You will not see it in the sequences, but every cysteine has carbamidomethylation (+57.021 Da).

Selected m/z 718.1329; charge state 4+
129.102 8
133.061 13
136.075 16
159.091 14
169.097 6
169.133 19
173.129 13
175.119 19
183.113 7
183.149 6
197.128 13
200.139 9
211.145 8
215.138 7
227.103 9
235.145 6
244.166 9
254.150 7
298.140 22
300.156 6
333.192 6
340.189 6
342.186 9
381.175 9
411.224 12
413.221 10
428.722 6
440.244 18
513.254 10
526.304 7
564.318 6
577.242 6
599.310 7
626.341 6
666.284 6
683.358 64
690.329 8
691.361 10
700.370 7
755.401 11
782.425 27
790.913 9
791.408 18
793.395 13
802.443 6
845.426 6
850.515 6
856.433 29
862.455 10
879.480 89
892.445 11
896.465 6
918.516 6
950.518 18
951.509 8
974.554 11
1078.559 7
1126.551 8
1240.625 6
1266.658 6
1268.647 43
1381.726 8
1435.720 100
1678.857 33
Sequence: IPEAPPGEPLQHPPFAIQAPVGISNHR (high)
Modifications: none; Elemental formula: C131H201N37O36; Precursor error: -0.3 ppm; Bonds covered: 14 of 26; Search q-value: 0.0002; Taxon: Mus musculus; Measured neutral mass: 2868.502 Da; Stretches of unproven order: I1-P2, P5-E8, P9-H12, P13-A16, S24-H26
Identified fragments:
879.480	y8
683.358	y6
1678.857	b16
782.425	y7
298.140	PEA internal
175.119	y1
169.133	PV-CO internal
440.244	y8++
950.518	y9
791.408	b8
197.128	PV internal
411.224	b4
862.455	y8-NH3
513.254	y4
413.221	PPFA internal
342.186	y6++
381.175	PPGE internal
227.103	PE internal
211.145	b2
951.509	b18-H2O++
526.304	PPFAI internal
1078.559	y10
254.150	PVG internal
183.149	a2
802.443	y15++
896.465	b17++
169.097	AP internal
626.341	y5
340.189	b3
1266.658	b12

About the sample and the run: The sample originates from Mus musculus. Mouse spermatogonial stem cells were differentiated in vitro for 48 h by co-culture with testicular somatic cells, and lysates were used for pull-down with biotinylated histone H3 peptides. Unmodified H3, H3K9me2 and H3S10ph peptide baits (three replicates each) were compared to identify modification-specific binding proteins. Sample details: strain: EGFP-SSC cell line; material: spermatogonial stem cell lysate; treatment: H3K9me2 peptide bait; time: 48 h differentiation co-culture; extract: biotin-streptavidin peptide pull-down, on-bead digest. enzyme=trypsin. Data acquired on Orbitrap Fusion Lumos. Fragment peaks have been charge-reduced to 1+ wherever their charge could be determined.